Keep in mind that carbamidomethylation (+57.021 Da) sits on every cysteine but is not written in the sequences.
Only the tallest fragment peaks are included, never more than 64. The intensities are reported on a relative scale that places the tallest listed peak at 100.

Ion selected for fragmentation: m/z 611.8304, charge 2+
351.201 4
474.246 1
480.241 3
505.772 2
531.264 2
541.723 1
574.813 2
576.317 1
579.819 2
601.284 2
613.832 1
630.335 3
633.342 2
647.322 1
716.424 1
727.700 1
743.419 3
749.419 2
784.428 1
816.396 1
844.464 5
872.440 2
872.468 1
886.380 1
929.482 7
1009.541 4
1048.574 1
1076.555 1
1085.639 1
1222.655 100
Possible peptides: {"GRPYGVIEGFK": 0.99}
Modifications: none | Theoretical neutral mass: 1221.6506 Da | Intensity explained: 86% | Bond coverage: 8 of 10 | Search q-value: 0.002 | Protein: TonB-linked outer membrane protein, SusC/RagA family (SAMN05444388_10228, A0A1M5IBV6) | Precursor neutral mass: 1221.646 Da | Cleavage: one end was not made by the enzyme
Peaks accounted for: 351.201 y3; 474.246 b4; 480.241 y4; 531.264 b5; 574.813 y10-NH3++; 630.335 b6; 743.419 b7; 749.419 y7; 844.464 a8; 872.468 b8; 929.482 b9; 1009.541 y9; 1076.555 b10; 1222.655 p

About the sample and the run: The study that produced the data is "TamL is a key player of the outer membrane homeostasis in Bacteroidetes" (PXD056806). The analysed material came from Flavobacterium johnsoniae. Sample conditions: medium: CYE medium. The proteins were cleaved with trypsin. For these measurements the instrument was timsTOF Pro.